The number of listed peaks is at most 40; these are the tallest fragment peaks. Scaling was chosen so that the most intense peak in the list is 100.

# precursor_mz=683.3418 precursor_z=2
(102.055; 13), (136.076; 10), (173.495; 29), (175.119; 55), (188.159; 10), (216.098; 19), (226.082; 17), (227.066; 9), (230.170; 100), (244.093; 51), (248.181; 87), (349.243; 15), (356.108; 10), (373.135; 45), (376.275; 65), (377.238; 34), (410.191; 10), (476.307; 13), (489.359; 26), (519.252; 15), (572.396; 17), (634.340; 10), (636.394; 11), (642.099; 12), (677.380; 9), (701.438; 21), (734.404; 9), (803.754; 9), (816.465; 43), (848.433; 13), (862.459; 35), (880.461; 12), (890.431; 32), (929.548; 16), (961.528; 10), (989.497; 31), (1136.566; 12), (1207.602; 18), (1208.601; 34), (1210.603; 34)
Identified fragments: 376.275 = y(1) +K[TMT6plex] | 489.359 = y(2) +I | 636.394 = y(3) +M[Oxidation] | 880.461 = y(5) +DE | 244.093 = b(2) +NE | 373.135 = b(3) +E | 572.396 = y(3)-CH4SO | 701.438 = y(4)-CH4SO | 816.465 = y(5)-CH4SO | 862.459 = y(5)-H2O | 929.548 = y(6)-CH4SO | 226.082 = b(2)-H2O | 227.066 = b(2)-NH3 | 356.108 = b(3)-NH3 | 216.098 = a(2) | 102.055 = imm(E) | 230.170 = tag ion
Peptide matches: {"NEEIDEM[Oxidation]IK[TMT6plex]": "near certain, 99%"}
Modifications: oxidation on M7 and a TMT 6/10/11-plex tag on K9 | Calculated mass: 1364.6696 Da | Precursor error: -0.4 ppm | Intensity explained: 50% | Cleavages seen: 6 of 8 | Observed mass: 1364.669 Da

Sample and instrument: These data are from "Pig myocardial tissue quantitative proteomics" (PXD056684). The sample derives from Sus scrofa domesticus. Sample details: strain: Large White; material: myocardial tissue. Protein cleavage by trypsin. The measurements used Orbitrap Fusion as the mass spectrometer and HCD for fragmentation.